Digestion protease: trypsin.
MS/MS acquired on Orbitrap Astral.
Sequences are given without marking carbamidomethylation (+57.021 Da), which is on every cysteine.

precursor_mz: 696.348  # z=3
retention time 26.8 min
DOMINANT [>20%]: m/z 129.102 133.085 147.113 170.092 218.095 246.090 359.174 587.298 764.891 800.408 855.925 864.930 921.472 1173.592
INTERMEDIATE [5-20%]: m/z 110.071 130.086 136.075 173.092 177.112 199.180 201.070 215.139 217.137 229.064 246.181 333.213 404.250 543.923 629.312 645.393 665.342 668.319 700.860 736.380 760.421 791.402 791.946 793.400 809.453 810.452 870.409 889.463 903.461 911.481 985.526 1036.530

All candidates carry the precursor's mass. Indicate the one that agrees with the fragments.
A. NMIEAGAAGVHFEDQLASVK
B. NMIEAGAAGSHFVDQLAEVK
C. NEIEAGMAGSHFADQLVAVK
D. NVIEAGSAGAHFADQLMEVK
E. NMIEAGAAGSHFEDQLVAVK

A, sequence NMIEAGAAGVHFEDQLASVK. Totals of matched b and y ions: 19 for A, 11 for B, 2 for C, 3 for D and 11 for E.

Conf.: 99%
Peak identities: H immonium = 110.071, y1-H2O = 129.102, y1-NH3 = 130.086, y1 = 147.113, a2 = 218.095, b2-NH3 = 229.064, b2 = 246.090, y2 = 246.181, y3 = 333.213, b3 = 359.174, y4 = 404.250, y10²⁺ = 587.298, y6 = 645.393, y12²⁺ = 665.342, y13²⁺ = 700.860, y14²⁺ = 736.380, y7 = 760.421, y15²⁺ = 764.891, y16-H2O²⁺ = 791.402, y16²⁺ = 800.408, y17-H2O²⁺ = 855.925, y17²⁺ = 864.930, y8 = 889.463, y18²⁺ = 921.472, y9 = 1036.530, y10 = 1173.592